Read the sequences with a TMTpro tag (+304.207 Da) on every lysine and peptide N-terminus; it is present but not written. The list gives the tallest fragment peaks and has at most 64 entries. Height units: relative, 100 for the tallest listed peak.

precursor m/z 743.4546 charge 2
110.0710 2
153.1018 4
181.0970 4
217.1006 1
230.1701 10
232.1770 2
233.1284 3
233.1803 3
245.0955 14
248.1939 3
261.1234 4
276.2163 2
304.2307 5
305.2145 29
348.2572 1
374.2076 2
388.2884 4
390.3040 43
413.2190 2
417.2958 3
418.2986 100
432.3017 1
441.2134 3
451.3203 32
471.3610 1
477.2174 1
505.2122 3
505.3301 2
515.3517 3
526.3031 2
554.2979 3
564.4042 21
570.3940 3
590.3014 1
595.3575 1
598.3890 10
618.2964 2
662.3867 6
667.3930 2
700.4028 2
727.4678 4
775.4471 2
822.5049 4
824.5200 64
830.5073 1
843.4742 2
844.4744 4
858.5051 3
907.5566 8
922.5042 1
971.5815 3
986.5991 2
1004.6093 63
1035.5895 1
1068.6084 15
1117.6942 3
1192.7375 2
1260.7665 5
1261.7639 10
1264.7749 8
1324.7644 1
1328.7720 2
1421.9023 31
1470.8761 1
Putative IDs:
- LPM[Oxidation]PYLK - 99%
Modifications: oxidation on M3
Mass error: +1.6 ppm
Explained intensity: 75%
Cleavages seen: 6 of 6
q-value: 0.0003
Neutral mass: 1484.895 Da
Labelled peaks:
int. PM[Oxidation]-CO 217.1006
int. PY-CO 233.1284
int. PM[Oxidation] 245.0955
int. PY 261.1234
intact tag 305.2145
int. PYL 374.2076
a1 390.3040
b1 418.2986
y1 451.3203
int. PM[Oxidation]PY 505.2122
b2 515.3517
y2 564.4042
b3-CH4SO 598.3890
int. PM[Oxidation]PYL 618.2964
b3 662.3867
y3 727.4678
y4 824.5200
b5-CH4SO 858.5051
y5-CH4SO 907.5566
b5 922.5042
y6-CH4SO 1004.6093
b6 1035.5895
y6 1068.6084

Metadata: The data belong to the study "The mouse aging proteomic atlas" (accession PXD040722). Source species: Mus musculus. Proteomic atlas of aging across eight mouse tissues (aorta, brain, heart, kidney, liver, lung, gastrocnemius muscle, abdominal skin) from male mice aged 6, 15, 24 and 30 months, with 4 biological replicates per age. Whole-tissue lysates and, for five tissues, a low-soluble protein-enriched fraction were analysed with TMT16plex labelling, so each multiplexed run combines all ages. Tissue pulverised in liquid nitrogen; whole-tissue lysate in Laemmli buffer or low-soluble fraction after SDS/water washes; S-Trap trypsin digestion, TMT16plex labelling, high-pH RP fractionation; nano-LC C18 on Orbitrap Fusion Lumos, positive DDA. The sample: strain: C57BL/6J; genotype: wild type; mixed in run: ages 6, 15, 24 and 30 months. Peptides were generated by digestion with trypsin. The spectra were recorded on Orbitrap Fusion Lumos.